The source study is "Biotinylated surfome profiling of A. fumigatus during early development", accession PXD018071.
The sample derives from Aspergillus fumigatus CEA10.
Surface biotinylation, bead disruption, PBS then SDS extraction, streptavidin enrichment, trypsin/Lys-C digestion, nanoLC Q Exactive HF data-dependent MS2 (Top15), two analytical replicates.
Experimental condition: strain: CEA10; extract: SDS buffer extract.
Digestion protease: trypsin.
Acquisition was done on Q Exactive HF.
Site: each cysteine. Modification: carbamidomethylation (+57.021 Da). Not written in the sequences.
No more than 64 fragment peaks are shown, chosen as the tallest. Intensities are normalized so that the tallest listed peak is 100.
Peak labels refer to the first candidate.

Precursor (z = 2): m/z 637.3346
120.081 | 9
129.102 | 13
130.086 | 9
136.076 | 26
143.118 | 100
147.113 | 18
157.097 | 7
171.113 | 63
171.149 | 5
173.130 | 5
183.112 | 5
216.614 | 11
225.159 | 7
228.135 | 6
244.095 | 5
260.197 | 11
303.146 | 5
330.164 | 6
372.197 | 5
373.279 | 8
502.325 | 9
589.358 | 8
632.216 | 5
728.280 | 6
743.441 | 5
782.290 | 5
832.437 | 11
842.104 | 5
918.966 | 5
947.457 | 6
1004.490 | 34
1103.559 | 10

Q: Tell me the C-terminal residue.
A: Lysine, written K.

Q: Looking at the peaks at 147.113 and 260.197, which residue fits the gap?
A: Spacing 113.084 -> leucine or isoleucine (L/I), residue mass 113.084.

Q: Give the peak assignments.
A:
m/z 147.113: y1
m/z 260.197: y2
m/z 373.279: y3
m/z 502.325: y4
m/z 589.358: y5
m/z 832.437: y7
m/z 1004.490: y9
m/z 1103.559: y10
m/z 171.113: b2
m/z 129.102: y1-H2O
m/z 130.086: y1-NH3
m/z 143.118: a2
m/z 157.097: int VG
m/z 244.095: int NE
m/z 330.164: int SEI

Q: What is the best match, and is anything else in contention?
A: AVVGDNESEILK (prob. 99%)

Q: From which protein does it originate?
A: Redox protein fmp46, mitochondrial (KXV57_004881, A0A8H4HQG4), residues 124 to 135.

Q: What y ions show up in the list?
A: y1, y2, y3, y4, y5, y7, y9 and y10.